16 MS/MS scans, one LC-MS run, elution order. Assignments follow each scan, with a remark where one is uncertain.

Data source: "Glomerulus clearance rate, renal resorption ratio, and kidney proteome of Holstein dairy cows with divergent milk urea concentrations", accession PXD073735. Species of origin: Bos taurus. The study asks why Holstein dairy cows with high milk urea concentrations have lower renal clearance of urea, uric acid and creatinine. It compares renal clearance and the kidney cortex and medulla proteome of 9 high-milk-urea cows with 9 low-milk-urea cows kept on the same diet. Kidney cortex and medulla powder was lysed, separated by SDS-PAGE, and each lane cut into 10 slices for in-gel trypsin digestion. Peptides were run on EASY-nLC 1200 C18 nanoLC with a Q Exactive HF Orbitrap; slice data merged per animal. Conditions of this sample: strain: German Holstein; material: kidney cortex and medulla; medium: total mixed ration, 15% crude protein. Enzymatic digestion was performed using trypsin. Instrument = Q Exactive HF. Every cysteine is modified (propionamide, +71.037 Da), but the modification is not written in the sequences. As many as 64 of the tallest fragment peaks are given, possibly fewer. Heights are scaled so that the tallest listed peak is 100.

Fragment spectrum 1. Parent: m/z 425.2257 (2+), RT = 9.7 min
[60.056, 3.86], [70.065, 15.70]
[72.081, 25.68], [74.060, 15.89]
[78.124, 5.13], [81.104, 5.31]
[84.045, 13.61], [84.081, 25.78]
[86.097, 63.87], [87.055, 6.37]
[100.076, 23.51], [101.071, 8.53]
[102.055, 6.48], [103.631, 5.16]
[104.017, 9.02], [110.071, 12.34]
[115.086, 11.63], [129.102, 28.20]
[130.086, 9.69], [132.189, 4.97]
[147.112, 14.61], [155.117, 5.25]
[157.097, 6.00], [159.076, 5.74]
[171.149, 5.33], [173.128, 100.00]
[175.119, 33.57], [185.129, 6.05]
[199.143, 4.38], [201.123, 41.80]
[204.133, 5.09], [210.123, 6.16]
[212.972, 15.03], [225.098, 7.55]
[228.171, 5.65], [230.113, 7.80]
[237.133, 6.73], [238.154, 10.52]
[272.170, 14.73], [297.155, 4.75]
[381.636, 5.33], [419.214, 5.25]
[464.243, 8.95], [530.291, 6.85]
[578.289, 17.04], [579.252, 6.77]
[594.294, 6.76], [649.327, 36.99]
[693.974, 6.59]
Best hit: no peptide assigned

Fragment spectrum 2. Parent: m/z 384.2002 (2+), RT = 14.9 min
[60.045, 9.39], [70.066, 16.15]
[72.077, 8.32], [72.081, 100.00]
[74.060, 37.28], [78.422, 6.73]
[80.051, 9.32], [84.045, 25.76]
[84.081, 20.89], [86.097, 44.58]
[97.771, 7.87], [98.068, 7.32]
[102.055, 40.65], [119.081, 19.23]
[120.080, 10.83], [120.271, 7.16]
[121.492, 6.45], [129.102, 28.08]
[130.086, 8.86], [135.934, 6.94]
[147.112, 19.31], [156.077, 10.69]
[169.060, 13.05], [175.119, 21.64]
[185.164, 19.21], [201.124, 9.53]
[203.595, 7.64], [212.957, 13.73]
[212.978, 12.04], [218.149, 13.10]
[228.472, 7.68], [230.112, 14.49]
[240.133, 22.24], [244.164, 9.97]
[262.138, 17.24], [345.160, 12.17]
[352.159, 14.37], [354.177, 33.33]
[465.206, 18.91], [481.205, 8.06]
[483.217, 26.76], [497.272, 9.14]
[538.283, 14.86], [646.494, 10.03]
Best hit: no confident match

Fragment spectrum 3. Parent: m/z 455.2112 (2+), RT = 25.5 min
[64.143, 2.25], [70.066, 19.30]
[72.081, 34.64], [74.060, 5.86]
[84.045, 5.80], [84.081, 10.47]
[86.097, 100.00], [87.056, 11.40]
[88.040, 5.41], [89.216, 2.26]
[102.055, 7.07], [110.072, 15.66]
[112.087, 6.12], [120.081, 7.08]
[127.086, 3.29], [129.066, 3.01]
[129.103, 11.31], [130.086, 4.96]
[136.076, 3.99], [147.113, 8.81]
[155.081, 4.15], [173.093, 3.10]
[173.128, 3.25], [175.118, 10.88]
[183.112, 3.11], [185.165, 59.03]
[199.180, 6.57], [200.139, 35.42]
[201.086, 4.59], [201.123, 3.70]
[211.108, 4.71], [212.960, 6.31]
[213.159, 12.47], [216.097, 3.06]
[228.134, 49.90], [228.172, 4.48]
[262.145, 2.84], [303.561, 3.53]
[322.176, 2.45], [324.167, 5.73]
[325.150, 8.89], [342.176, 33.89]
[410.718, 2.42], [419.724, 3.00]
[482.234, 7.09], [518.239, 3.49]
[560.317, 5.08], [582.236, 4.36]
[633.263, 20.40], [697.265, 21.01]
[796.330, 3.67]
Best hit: LVDMM(+15.99)ER (prob. 35%); else LVDM(+15.99)MER (prob. 25%)
Assigned peaks (top candidate): 72.081 imm. V; 84.045 imm. E-H2O; 86.097 imm. L/I; 88.040 imm. D; 102.055 imm. E; 112.087 imm. R-NH3; 175.118 y1+; 185.165 a2+; 213.159 b2+; 518.239 y4-CH4SO+; 582.236 y4+; 633.263 y5-CH4SO+; 697.265 y5+; 796.330 y6+

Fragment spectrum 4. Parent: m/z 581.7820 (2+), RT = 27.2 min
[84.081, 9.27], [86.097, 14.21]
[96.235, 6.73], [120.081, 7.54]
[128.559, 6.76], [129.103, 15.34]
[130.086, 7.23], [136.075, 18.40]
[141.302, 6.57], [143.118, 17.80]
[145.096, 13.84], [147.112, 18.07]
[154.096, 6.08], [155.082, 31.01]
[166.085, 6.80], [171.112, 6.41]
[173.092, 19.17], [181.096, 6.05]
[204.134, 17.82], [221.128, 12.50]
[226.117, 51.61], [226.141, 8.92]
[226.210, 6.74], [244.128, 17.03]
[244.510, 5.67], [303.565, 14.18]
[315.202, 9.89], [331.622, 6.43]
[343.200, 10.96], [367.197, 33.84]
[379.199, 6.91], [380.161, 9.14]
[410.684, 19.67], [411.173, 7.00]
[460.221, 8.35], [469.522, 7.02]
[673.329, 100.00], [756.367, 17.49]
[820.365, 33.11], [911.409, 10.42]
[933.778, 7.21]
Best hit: KDVCSPGGSGGK (prob. 40%)
Assigned peaks: 84.081 imm. K-NH3; 129.103 y1-H2O+; 130.086 y1-NH3+; 147.112 y1+; 204.134 y2+; 226.117 b2-H2O+; 244.128 b2+; 315.202 a3+; 343.200 b3+; 410.684 y9++; 460.221 y10++; 820.365 y9+

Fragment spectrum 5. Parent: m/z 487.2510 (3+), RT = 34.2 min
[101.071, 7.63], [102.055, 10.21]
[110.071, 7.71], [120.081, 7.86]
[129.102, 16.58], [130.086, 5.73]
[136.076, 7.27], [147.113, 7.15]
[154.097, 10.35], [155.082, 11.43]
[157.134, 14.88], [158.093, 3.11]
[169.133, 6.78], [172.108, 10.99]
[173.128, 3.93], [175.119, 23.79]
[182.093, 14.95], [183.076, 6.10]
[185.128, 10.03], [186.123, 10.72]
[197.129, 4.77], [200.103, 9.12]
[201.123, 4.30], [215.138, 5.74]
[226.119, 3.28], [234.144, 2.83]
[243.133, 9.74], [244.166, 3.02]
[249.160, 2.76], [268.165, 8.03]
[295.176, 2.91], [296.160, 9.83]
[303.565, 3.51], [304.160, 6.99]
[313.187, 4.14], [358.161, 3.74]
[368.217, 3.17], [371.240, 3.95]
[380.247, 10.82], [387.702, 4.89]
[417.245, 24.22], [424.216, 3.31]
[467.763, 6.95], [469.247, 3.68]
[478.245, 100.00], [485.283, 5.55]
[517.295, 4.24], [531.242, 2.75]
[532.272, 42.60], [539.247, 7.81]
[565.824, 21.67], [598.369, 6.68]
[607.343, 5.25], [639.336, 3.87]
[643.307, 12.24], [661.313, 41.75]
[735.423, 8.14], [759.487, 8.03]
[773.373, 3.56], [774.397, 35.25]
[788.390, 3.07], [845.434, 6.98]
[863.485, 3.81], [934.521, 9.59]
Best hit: unidentified
Some peaks fit a peptide that may have been co-isolated: ALM(+15.99)PVAQHLNPVR, 3+, precursor 487.94. Ions: 175.119 y1+; 185.128 b2+; 371.240 y3+; 485.283 y4+; 598.369 y5+; 735.423 y6+; 863.485 y7+; 934.521 y8+

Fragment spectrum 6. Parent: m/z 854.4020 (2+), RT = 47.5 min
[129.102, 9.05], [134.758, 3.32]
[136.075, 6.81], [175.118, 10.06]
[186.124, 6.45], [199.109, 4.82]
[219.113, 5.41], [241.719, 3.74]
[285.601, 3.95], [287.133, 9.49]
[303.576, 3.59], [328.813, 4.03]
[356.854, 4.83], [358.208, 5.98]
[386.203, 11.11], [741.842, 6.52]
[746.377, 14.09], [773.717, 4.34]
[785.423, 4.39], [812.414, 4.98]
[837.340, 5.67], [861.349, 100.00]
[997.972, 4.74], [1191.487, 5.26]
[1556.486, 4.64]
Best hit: no reliable match

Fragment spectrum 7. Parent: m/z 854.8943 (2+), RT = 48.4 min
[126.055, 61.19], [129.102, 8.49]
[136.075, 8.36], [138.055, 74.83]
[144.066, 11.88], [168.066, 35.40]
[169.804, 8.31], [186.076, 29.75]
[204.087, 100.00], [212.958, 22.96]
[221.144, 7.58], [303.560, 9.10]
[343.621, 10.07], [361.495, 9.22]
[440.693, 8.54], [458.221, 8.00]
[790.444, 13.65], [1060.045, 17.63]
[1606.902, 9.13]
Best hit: none found

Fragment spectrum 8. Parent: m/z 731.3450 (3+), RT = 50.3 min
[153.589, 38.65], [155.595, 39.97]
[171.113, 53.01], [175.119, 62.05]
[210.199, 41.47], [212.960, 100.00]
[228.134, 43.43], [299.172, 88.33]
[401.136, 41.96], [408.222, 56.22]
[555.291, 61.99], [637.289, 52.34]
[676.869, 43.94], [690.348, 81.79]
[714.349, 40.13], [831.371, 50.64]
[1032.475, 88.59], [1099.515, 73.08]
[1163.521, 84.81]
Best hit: unassigned
Some peaks fit a peptide that may have been co-isolated: AVQMGM(+15.99)SSVFFNK, 2+, precursor 731.35. Ions: 171.113 b2+; 299.172 b3+; 408.222 y3+; 555.291 y4+; 1032.475 y9+; 1163.521 y10+

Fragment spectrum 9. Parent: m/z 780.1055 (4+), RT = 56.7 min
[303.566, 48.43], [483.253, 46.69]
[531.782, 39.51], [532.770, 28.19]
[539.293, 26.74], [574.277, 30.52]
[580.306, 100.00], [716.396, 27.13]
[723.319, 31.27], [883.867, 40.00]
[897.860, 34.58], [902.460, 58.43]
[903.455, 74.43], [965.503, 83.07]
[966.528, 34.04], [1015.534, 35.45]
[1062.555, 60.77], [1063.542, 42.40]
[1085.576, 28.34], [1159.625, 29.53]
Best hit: unassigned

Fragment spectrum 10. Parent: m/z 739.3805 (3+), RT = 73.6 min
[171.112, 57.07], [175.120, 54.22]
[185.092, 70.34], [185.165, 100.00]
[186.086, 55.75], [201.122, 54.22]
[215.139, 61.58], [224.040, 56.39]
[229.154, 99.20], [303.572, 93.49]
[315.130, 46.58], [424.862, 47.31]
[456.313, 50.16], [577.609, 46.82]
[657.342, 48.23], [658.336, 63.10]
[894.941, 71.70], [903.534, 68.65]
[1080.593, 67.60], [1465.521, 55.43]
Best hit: unassigned

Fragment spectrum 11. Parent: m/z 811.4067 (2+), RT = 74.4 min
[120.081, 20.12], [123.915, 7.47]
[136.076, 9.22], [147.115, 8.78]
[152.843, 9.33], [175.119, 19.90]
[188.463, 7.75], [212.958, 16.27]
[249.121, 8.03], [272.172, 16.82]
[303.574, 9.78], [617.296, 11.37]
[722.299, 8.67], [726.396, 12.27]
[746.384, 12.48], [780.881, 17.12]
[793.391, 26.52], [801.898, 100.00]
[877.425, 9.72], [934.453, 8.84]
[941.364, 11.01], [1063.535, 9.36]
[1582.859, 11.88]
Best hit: unknown

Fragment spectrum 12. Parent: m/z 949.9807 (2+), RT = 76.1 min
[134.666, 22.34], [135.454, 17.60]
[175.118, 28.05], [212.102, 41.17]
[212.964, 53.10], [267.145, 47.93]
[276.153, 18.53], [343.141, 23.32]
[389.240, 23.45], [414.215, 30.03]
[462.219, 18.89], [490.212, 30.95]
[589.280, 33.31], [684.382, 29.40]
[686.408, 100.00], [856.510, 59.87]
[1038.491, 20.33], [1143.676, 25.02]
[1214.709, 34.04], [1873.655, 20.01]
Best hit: no confident match

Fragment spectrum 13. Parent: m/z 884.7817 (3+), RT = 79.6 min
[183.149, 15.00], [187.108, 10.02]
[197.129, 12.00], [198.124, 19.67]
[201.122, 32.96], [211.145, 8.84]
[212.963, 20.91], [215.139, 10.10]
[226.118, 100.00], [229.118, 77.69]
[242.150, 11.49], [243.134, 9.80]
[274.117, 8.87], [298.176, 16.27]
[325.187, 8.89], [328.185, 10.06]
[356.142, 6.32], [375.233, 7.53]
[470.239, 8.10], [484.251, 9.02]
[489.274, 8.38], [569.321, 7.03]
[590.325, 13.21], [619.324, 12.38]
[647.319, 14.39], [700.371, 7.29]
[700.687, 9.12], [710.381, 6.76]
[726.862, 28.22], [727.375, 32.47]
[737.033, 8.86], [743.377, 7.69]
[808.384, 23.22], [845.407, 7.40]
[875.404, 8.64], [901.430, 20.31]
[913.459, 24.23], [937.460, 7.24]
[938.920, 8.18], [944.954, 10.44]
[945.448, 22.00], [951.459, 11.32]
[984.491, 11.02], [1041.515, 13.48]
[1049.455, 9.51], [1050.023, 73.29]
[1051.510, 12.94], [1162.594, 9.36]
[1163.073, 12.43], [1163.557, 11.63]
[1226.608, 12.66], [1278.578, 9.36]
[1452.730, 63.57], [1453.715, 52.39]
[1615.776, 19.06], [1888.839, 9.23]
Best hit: unknown

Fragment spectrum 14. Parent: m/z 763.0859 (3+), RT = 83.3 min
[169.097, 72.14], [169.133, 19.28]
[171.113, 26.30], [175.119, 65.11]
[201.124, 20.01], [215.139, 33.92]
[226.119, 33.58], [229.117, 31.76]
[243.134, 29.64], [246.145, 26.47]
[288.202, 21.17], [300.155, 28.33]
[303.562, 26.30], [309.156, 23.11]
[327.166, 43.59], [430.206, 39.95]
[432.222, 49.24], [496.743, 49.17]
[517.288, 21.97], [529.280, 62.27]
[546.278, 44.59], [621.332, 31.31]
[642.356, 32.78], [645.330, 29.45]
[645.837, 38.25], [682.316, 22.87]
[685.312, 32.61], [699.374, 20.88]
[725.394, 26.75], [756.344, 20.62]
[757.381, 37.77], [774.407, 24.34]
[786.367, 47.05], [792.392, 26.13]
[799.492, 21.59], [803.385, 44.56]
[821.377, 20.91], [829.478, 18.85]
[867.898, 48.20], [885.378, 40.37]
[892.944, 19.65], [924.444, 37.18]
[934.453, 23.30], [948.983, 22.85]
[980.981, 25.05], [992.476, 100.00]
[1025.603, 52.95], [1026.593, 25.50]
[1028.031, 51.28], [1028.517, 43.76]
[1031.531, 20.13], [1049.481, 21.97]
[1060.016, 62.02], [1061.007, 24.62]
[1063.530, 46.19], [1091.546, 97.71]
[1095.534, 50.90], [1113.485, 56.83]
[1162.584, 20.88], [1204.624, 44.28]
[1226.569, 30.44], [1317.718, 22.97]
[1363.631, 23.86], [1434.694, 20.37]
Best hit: unidentified

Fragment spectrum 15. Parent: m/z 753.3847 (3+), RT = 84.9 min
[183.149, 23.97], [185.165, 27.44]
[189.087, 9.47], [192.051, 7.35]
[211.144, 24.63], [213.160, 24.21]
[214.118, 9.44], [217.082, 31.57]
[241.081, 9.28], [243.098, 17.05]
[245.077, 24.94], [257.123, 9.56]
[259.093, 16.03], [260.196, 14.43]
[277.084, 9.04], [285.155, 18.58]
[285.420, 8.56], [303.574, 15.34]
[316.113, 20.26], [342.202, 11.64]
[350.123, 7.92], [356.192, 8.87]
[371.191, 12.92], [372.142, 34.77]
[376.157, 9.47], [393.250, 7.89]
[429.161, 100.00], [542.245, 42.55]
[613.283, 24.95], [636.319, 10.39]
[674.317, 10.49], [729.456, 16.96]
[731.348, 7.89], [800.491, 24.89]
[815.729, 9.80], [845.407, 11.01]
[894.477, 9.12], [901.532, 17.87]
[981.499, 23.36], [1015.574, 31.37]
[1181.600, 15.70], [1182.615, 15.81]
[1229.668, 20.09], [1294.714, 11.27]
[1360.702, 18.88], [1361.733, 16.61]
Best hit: no confident match

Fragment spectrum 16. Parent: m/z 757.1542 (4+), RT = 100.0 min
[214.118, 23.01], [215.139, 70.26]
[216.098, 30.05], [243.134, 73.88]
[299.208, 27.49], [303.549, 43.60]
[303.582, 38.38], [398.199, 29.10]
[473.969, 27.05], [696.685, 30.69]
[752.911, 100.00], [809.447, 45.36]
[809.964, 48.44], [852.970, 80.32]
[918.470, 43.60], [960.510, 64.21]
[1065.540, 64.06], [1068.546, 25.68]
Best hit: unidentified